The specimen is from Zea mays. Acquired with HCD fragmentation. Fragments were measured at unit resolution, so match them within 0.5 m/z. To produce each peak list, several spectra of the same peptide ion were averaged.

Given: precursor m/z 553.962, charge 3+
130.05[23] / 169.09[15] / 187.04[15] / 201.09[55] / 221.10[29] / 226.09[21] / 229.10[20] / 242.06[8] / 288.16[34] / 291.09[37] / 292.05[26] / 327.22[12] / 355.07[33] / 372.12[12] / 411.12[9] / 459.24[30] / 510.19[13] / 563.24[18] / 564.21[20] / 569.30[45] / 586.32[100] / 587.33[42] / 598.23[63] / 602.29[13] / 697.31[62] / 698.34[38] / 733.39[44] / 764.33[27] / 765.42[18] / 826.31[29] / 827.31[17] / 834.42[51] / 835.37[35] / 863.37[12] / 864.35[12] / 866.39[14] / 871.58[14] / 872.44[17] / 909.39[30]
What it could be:
1. KPEENVETFQGLIR 99%
Mods: none
Residues whose order the peaks leave open: K1-P2, E4-N5, I13-R14
Peak labels:
  288.16 y(2)
  201.09 y(3)++
  586.32 y(5)
  733.39 y(6)
  834.42 y(7)
  226.09 b(2)
  355.07 b(3)
  598.23 b(5)
  697.31 b(6)
  826.31 b(7)
  602.29 b(10)++
  569.30 y(5)-NH3
  909.39 b(8)-H2O
  327.22 a(3)
  587.33 y(5) isotope
  827.31 b(7) isotope
  835.37 y(7) isotope